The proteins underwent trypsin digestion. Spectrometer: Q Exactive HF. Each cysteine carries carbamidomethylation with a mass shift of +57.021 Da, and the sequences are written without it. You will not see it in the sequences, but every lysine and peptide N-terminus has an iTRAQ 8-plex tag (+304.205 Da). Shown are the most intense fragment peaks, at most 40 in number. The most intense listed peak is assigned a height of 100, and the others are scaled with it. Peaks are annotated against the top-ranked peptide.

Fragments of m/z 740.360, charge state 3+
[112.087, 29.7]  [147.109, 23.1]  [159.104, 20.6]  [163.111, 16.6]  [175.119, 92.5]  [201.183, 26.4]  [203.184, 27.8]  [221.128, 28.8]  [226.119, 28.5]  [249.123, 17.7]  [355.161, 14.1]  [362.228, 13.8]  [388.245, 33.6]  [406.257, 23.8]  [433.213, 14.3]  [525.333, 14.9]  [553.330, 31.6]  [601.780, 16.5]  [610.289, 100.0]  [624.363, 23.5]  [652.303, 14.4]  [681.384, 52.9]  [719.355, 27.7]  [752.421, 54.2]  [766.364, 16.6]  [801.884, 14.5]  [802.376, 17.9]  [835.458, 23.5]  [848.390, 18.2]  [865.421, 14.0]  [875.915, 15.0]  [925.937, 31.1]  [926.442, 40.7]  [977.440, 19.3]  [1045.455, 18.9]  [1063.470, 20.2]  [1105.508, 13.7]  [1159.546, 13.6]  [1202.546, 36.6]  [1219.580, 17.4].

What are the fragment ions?
y1 +R at 175.119, y6 at 865.421, y6++ at 433.213, y9 +PQE at 1219.580, y9++ at 610.289, b1 +T at 406.257, b2 +F at 553.330, b3 +A at 624.363, b4 +G at 681.384, b5 +A at 752.421, y5-NH3 at 719.355, y6-NH3 at 848.390, y7-NH3 at 977.440, y8-NH3 at 1105.508, y9-NH3 at 1202.546, y9-NH3++ at 601.780, y10-NH3++ at 652.303, b6-CH4SO at 835.458, a2 at 525.333, int. PQ at 226.119, int. PQE at 355.161, Imm-R-NH3 at 112.087

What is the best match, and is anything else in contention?
TFAGAM(ox)TPQEEEEFRR, 99%

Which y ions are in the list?
y1, y6 and y9.

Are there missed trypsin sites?
The count is 1, after R15.